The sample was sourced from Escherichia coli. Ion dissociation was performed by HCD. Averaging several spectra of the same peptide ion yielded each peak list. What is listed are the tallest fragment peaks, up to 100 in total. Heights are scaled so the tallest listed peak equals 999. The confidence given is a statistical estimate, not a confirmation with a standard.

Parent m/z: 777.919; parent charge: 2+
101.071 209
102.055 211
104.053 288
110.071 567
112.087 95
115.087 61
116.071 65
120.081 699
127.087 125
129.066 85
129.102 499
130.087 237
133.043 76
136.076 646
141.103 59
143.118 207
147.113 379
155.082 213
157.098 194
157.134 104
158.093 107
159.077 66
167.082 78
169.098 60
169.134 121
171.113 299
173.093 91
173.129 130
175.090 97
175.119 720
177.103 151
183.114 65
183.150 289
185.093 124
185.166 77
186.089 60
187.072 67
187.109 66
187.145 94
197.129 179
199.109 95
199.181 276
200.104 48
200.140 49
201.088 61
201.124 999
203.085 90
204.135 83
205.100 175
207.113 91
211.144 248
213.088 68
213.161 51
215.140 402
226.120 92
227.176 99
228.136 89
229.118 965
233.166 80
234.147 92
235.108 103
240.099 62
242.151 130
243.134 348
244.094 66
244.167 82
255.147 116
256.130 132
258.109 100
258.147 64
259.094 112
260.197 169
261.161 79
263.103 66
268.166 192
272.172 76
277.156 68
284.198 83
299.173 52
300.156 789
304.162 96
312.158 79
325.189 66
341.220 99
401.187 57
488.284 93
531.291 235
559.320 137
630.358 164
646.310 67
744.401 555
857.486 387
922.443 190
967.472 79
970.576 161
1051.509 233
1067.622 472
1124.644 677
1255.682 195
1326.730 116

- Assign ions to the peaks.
  175.12 y1 +R, 304.16 y2 +E, 488.28 y4 +AL, 559.32 y5 +A, 630.36 y6 +A, 744.40 y7 +N, 857.49 y8 +I, 970.58 y9 +L, 1067.62 y10 +P, 1124.64 y11 +G, 1255.68 y12 +M, 1326.73 y13 +A, 229.12 b2 +DI, 300.16 b3 +A, 158.09 y1-NH3, 201.12 a2, 268.17 int. GPL, 299.17 int. INA, 341.22 int. LIN, 102.06 E immonium, 104.05 M immonium, 112.09 R-NH3 immonium

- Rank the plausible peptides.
  DIAMGPLINAAALER
Estimated probability: 99%
Other candidates: n/a

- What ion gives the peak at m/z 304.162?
  m/z 304.162 is labelled y2, which refers to the last 2 residues (ER), charge 1+.